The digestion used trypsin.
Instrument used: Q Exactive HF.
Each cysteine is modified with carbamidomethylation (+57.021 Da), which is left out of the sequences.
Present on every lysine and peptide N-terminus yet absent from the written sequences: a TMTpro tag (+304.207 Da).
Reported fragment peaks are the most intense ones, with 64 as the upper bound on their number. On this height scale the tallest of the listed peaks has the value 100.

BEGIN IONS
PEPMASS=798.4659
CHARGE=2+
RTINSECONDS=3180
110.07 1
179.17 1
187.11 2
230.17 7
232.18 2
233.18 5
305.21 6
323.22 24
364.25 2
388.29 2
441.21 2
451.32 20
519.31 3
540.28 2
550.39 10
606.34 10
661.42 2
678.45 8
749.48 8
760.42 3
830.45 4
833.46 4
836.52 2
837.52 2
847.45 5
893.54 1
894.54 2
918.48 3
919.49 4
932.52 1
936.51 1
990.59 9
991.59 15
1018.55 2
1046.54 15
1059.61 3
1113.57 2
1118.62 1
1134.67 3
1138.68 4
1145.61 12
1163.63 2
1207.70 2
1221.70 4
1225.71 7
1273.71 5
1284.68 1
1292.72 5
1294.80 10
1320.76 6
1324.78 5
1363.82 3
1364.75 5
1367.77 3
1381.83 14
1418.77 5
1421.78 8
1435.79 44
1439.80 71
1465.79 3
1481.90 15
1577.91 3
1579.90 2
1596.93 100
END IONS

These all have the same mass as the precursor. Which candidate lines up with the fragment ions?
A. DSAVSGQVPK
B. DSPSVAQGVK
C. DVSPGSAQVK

DVSPGSAQVK, labeled C. b and y ions matched: 2 for A, 4 for B and 14 for C.

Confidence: 99%
Labelled peaks: tag ion at 305.21; internal PGSAQ at 441.21; y1 at 451.32; b2 at 519.31; internal PGSAQV at 540.28; y2 at 550.39; b3 at 606.34; y3-NH3 at 661.42; y3 at 678.45; y4 at 749.48; b5 at 760.42; y5 at 836.52; b6 at 847.45; y6 at 893.54; y6 13C at 894.54; b7 at 918.48; y7 at 990.59; a8 at 1018.55; b8 at 1046.54; y8-H2O at 1059.61; b9 at 1145.61